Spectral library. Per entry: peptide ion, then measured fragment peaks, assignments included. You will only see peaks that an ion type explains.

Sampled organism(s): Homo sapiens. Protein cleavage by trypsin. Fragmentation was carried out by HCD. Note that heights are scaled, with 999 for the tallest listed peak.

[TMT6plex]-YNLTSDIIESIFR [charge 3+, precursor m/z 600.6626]
112.087 29 imm. R-NH3
120.081 283 imm. F
136.076 58 imm. Y
158.093 87 y1-NH3
173.129 62 internal SI-CO
175.119 281 y1
201.124 105 internal SI
203.067 48 internal SD
215.139 60 internal LT
229.118 32 internal DI
230.170 173 cleaved tag
243.134 99 internal IE
305.161 202 y2-NH3
312.156 90 internal IES-H2O
322.188 113 y2
330.167 87 internal IES
365.239 33 a1
393.233 188 b1
435.273 62 y3
479.282 38 a2
507.277 811 b2
522.304 430 y4
592.367 194 a3
620.361 496 b3
633.337 82 y5-H2O
634.317 36 y5-NH3
651.347 662 y5
703.401 71 b4-H2O
721.408 134 b4
764.430 525 y6
790.434 28 b5-H2O
808.437 73 b5
877.512 113 y7
905.460 71 b6-H2O
923.468 999 b6
992.544 75 y8
1036.554 120 b7
1079.578 117 y9
Chance of being right: 99%

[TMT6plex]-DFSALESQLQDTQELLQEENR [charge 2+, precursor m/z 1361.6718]
112.087 78 imm. R-NH3
175.119 378 y1
230.170 477 cleaved tag
258.109 94 internal QE
272.136 132 y2-NH3
289.161 365 y2
345.197 807 b1
418.205 179 y3
464.272 223 a2
492.265 359 b2
547.248 172 y4
551.304 195 a3
579.298 553 b3
622.339 312 a4
632.323 138 b4-H2O
650.335 999 b4
658.281 81 y5-NH3
675.308 167 y5
735.422 166 a5
763.419 607 b5
788.393 258 y6
864.463 89 a6
892.462 613 b6
901.474 292 y7
961.481 97 b7-H2O
979.491 259 b7
1030.516 117 y8
1079.553 117 a8
1089.543 104 b8-H2O
1107.556 295 b8
1220.637 133 b9
1221.634 186 b9 M+1
1259.623 520 y10
1348.703 83 b10
1349.697 113 b10 M+1
1353.167 263 parent-NH3 2+
1374.655 170 y11
1463.721 101 b11
1464.722 145 b11 M+1
1485.684 110 y12-NH3
1502.697 135 y12
1615.792 105 y13
1616.796 168 y13 M+1
1830.882 226 y15
1831.884 280 y15 M+1
1959.916 88 y16
Chance of being right: 99%

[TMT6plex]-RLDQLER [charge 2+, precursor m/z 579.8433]
101.071 76 imm. Q
102.055 126 imm. E
112.087 162 imm. R-NH3
157.109 41 y1-H2O
158.092 168 y1-NH3
175.119 999 y1
230.170 453 cleaved tag
243.134 44 internal LE
244.092 67 internal DQ
287.135 52 y2-NH3
304.162 65 y2
357.177 91 internal LDQ
386.270 134 b1
417.245 45 y3
482.329 78 b2-NH3
527.292 81 y4-H2O
545.305 245 y4
571.328 43 parent-NH3 2+
597.356 392 b3-NH3
614.382 331 b3
660.333 44 y5
725.415 277 b4-NH3
742.439 66 b4
773.416 122 y6
Chance of being right: 99%